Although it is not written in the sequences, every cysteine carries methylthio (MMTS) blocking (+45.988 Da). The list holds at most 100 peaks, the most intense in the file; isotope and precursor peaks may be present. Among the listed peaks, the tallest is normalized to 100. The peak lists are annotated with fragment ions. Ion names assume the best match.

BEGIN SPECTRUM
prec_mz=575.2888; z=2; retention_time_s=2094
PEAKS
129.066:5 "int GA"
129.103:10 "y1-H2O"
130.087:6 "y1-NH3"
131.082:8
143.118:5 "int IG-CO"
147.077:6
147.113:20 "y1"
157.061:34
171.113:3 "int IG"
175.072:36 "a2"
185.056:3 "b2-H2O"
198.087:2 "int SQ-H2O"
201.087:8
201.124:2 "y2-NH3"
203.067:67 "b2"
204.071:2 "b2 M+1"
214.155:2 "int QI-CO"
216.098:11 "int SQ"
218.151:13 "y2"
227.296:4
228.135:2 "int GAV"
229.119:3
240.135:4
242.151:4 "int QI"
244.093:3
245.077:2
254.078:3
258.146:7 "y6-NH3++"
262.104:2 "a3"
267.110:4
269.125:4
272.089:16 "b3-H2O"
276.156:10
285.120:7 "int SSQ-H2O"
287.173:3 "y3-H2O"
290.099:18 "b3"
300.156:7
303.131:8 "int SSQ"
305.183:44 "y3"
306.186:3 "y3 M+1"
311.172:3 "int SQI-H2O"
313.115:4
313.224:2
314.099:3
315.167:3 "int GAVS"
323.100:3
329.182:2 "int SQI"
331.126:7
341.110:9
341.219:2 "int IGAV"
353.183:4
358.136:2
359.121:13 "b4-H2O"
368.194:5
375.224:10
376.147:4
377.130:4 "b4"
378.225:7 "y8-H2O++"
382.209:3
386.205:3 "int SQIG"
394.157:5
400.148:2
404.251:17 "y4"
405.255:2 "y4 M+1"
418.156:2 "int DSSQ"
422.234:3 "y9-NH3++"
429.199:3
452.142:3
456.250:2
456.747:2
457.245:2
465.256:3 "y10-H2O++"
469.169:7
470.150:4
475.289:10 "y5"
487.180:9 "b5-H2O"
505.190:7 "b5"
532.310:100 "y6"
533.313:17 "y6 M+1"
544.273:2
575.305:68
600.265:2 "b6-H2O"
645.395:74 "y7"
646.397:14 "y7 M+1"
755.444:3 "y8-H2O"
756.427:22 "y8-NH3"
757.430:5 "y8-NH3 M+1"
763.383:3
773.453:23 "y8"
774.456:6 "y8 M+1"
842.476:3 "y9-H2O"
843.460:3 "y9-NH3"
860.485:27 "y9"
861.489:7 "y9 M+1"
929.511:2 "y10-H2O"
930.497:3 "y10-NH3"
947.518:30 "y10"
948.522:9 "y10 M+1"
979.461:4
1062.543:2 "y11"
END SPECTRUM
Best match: SDSSQIGAVSAK, probability 99%
Calculated mass: 1148.5673 Da | Error: -3.7 ppm | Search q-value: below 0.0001 | Observed mass: 1148.563 Da | Order not fixed by the main ion series: none

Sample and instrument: The sample was prepared from Arabidopsis thaliana. Enzyme used for proteolysis: trypsin. MS instrument: Orbitrap Exploris 480 | fragmentation: HCD.